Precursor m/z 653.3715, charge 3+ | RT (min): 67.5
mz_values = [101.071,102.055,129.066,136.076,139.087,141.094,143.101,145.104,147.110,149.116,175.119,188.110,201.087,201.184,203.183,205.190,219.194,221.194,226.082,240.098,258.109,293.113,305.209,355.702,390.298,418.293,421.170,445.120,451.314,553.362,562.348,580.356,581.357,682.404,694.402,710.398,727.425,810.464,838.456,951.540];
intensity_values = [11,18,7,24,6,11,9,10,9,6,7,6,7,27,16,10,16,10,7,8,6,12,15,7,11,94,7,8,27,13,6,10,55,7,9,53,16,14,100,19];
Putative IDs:
- (itraq8)-LYEQILAENEK(itraq8) - 99%
Modifications: an iTRAQ 8-plex tag on the N-terminus and an iTRAQ 8-plex tag on K11
Chemical formula: C74[13C]14H144N20[15N]2O27
Monoisotopic mass: 1957.0982 Da
Intensity explained: 74%
Backbone bonds with an ion: 8 of 10
Observed mass: 1957.093 Da
Fragment ions: {"immonium Q": 101.071, "immonium E": 102.055, "immonium Y": 136.076, "AE internal": 201.087, "EQ-H2O internal": 240.098, "EQ internal": 258.109, "YE internal": 293.113, "intact tag": 305.209, "a1": 390.298, "b1": 418.293, "YEQ internal": 421.170, "y1": 451.314, "a2": 553.362, "y2-H2O": 562.348, "y2": 580.356, "b2": 581.357, "a3": 682.404, "y3": 694.402, "b3": 710.398, "a4": 810.464, "b4": 838.456, "b5": 951.540}

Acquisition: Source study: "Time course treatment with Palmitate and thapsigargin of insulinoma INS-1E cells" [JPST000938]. The sample was obtained from Rattus rattus. Experimental condition: material: INS-1E insulinoma cells; strain: INS-1E. The protein sample was treated with trypsin for digestion. Spectra were recorded on LTQ Orbitrap Velos using HCD fragmentation.